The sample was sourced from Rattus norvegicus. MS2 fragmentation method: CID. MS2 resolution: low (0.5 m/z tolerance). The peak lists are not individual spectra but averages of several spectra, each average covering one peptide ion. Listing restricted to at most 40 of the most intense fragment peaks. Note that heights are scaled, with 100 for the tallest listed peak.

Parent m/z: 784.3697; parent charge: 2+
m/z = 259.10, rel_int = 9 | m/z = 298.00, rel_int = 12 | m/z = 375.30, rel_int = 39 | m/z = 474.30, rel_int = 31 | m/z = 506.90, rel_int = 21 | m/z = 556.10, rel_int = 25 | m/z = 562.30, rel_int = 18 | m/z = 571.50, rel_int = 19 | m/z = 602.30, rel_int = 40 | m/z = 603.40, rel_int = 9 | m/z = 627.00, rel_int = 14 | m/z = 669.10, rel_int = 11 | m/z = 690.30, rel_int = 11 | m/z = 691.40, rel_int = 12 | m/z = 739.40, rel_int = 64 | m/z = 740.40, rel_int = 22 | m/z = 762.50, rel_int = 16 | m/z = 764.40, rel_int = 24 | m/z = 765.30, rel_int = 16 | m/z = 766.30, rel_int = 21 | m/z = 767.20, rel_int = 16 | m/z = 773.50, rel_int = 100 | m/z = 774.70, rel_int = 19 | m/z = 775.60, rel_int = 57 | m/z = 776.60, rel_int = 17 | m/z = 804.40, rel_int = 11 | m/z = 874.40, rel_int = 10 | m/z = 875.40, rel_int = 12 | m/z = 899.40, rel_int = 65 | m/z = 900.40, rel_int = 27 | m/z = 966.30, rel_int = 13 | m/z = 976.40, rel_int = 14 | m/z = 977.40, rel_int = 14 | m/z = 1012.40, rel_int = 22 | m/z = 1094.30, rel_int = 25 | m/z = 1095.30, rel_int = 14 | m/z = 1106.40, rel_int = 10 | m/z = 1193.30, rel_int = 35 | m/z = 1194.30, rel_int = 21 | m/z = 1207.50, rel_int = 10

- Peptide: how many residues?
  12 amino acid residues.

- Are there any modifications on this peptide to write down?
  Yes. To be listed: cyclisation to pyroglutamate on Q1 and carbamidomethylation on C6.

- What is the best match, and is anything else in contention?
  {"Q(pyro)WEELC(cam)HQVSLR": "high"}

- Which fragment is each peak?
    375.30 y3
  474.30 y4
  602.30 y5
  739.40 y6
  899.40 y7
  1012.40 y8
  506.90 y8++
  571.50 y9++
  298.00 b2
  556.10 b4
  669.10 b5
  966.30 b7
  1094.30 b8
  1193.30 b9
  775.60 precursor-H2O++
  603.40 y5 isotope
  740.40 y6 isotope
  900.40 y7 isotope
  1095.30 b8 isotope
  1194.30 b9 isotope

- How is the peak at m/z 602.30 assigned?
  The peak at m/z 602.30 belongs to y5, i.e. the last 5 residues (QVSLR), charge 1+.